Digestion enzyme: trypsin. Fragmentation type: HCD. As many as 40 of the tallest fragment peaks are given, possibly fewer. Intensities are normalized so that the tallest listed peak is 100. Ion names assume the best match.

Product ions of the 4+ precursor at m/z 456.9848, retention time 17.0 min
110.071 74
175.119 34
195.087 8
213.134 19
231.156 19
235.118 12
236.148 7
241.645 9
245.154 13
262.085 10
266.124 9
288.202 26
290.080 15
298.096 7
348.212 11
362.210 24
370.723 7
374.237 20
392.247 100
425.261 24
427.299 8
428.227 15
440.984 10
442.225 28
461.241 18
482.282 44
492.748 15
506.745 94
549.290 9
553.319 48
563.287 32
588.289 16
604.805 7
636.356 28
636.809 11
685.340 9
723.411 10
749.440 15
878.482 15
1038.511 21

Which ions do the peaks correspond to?
175.119 [y1+ +R]; 288.202 [y2+ +L]; 425.261 [y3+ +H]; 213.134 [y3++]; 482.282 [y4+ +G]; 241.645 [y4++]; 553.319 [y5+ +A]; 392.247 [b1+ +(tmtpro)-S]; 723.411 [b4+ +PPH]; 362.210 [b4++]; 442.225 [b5++ +C(cam)]; 506.745 [b6++ +E]; 563.287 [b7++ +L]; 636.809 [b8++ +M(ox)]; 636.356 [y6-CH4SO+]; 749.440 [y7-CH4SO+]; 878.482 [y8-CH4SO+]; 1038.511 [y9-CH4SO+]; 440.984 [precursor-CH4SO++++]; 195.087 [internal GH]; 235.118 [internal PH]; 262.085 [internal C(cam)E-CO]; 266.124 [internal AGH]; 290.080 [internal C(cam)E]; 298.096 [internal HC(cam)]; 110.071 [imm H]

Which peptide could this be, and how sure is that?
(tmtpro)-SPPHC(cam)ELM(ox)AGHLR - 0.99

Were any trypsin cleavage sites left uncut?
Zero missed sites.

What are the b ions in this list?
b1, b4, b5, b6, b7 and b8.

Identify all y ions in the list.
y1, y2, y3, y4 and y5.